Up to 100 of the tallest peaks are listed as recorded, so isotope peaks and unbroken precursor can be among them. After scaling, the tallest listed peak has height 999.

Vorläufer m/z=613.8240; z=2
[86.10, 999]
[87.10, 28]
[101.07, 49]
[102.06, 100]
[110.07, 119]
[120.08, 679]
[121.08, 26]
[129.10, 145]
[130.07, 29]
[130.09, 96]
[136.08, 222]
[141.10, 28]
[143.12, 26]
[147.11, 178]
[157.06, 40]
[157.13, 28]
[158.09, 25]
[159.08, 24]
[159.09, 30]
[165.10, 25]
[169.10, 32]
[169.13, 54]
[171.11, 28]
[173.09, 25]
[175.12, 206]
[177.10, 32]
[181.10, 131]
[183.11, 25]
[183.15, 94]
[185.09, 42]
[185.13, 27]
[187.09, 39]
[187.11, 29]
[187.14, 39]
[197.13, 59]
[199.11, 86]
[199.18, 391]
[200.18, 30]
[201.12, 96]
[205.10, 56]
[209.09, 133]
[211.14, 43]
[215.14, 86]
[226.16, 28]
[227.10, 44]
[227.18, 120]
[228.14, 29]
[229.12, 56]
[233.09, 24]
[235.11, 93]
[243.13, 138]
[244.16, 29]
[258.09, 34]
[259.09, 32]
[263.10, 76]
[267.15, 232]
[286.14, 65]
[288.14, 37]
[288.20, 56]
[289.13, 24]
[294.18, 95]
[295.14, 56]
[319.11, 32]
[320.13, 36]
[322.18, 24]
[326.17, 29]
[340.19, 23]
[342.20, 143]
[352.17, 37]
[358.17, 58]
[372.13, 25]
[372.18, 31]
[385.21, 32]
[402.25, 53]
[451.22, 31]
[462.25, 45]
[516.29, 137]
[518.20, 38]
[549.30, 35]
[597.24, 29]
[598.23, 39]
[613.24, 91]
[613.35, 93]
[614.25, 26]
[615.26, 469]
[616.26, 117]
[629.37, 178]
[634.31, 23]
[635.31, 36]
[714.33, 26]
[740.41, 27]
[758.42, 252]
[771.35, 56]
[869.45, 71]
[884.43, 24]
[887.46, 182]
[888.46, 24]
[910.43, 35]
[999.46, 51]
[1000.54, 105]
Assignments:
y1: 175.12
y2: 288.20
y3: 402.25
y4: 516.29
y5: 629.37
y6: 758.42
y7: 887.46
y8: 1000.54
y9^2+: 549.30
b2: 227.10
b3: 340.19
y1-NH3: 158.09
y6-H2O: 740.41
y7-H2O: 869.45
b2-H2O: 209.09
b3-H2O: 322.18
b4-H2O: 451.22
a1: 102.06
a2: 199.11
LEE internal: 372.18
immonium L/I: 86.10
immonium L/I M+1: 87.10
y7 M+1: 888.46
What it could be:
1. EPLEELNNLR - very high, 99%
Modified residues: none; Molecular formula: C52H87N15O19; Theoretical neutral mass: 1225.6303 Da; Bonds covered: 9 of 9; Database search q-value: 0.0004; Source protein: HoloCentric chromosome binding Protein (hcp-1, O76447); Taxon: Caenorhabditis elegans; Neutral mass: 1225.633 Da

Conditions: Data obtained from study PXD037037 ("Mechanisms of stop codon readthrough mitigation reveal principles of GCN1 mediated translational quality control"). The study's record names Caenorhabditis elegans and Homo sapiens. Protease for the digest: trypsin. Which instrument and fragmentation? Q Exactive HF and HCD.